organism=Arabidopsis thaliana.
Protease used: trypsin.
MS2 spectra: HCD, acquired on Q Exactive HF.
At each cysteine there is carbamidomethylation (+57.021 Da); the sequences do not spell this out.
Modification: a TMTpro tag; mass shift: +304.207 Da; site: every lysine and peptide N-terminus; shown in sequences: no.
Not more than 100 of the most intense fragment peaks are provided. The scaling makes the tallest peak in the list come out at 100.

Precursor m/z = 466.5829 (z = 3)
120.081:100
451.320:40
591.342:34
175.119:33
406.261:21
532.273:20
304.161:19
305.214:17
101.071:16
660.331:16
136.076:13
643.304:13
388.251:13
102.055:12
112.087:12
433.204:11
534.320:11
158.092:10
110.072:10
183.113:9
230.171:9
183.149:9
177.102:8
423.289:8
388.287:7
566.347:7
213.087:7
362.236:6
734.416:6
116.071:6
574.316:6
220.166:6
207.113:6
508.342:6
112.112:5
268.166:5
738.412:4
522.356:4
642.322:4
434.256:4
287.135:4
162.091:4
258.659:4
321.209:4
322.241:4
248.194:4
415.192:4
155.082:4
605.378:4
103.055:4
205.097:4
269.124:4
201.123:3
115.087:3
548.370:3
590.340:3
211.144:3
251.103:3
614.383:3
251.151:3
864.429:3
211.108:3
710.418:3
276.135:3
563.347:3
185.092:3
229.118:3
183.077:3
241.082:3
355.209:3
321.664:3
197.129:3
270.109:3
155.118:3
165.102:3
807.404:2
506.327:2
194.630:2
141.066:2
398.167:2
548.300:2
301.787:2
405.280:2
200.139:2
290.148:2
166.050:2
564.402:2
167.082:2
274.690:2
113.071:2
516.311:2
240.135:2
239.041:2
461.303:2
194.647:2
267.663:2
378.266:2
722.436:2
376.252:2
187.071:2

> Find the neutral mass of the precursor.
1396.727 Da, i.e. (m/z − 1.00728) × 3.

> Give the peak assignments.
175.12 -> y1 +R, 304.16 -> y2 +E, 433.20 -> y3 +E, 532.27 -> y4 +V, 660.33 -> y5 +Q, 807.40 -> y6 +F, 864.43 -> y7 +G, 406.26 -> b1 +T, 534.32 -> b2 +Q, 591.34 -> b3 +G, 738.41 -> b4 +F, 158.09 -> y1-NH3, 287.14 -> y2-NH3, 415.19 -> y3-H2O, 642.32 -> y5-H2O, 643.30 -> y5-NH3, 321.66 -> y5-H2O²⁺, 516.31 -> b2-H2O, 574.32 -> b3-NH3, 378.27 -> a1, 506.33 -> a2, 563.35 -> a3, 710.42 -> a4, 177.10 -> internal-GF-CO, 201.12 -> internal-VE-CO, 205.10 -> internal-GF, 211.11 -> internal-VE-H2O, 229.12 -> internal-VE, 276.14 -> internal-FQ, 101.07 -> Q immonium, 102.06 -> E immonium, 112.09 -> R-NH3 immonium, 120.08 -> F immonium, 305.21 -> whole tag

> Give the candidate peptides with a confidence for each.
TQGFQVEER
Certainty: 0.99

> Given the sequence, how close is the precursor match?
Against the calculated m/z of 466.5830, the error is -0.2 ppm.

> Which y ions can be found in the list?
y1, y2, y3, y4, y5, y6 and y7.

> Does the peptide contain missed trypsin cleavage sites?
No site was missed.